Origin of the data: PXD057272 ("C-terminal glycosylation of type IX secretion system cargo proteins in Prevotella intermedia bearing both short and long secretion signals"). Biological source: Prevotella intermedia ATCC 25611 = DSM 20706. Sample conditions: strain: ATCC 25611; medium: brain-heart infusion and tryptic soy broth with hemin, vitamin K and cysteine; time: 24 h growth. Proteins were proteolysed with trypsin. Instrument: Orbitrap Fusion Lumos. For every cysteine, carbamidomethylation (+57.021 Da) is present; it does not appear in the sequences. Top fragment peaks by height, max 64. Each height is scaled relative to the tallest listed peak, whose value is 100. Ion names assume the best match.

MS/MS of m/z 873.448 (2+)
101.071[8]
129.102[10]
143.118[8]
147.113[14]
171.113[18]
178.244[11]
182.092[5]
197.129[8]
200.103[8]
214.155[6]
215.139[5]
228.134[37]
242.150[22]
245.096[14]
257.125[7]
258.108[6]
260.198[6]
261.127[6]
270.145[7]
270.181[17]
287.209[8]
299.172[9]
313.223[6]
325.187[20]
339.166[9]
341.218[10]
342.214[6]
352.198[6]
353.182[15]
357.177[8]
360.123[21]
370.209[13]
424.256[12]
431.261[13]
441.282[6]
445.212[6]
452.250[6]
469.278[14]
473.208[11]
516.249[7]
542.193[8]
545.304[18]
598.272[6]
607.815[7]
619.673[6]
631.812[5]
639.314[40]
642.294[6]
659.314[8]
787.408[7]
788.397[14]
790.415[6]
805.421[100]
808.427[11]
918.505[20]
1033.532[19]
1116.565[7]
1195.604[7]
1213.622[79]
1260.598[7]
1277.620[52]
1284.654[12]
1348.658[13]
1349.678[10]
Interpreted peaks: 101.071 immonium Q, 129.102 y1-H2O, 143.118 a2, 147.113 y1, 171.113 b2, 200.103 int QA, 228.134 int VQ, 245.096 int PM[+15.9949], 260.198 y2, 270.181 b3, 299.172 int VQA, 341.218 int LVQ, 360.123 int PM[+15.9949]D, 431.261 y4, 441.282 a5, 452.250 b5-NH3, 469.278 b5, 473.208 int PM[+15.9949]DL, 545.304 y5, 639.314 y11^2, 659.314 int PYNGNL, 788.397 y14^2, 805.421 y7, 918.505 y8, 1033.532 y9, 1116.565 y10-CH4SO, 1213.622 y11-CH4SO, 1260.598 y11-NH3, 1277.620 y11, 1284.654 y12-CH4SO, 1348.658 y12
ID: GLVQAPM[+15.9949]DLPYNGNLK
Probability correct: 99%
Modified residues: oxidation on M7; Calculated mass: 1744.8818 Da; Bond coverage: 11 of 15; Observed mass: 1744.881 Da; Residues the ladder does not order: G1-L2, P6-M7, P10-Y11, G13-N14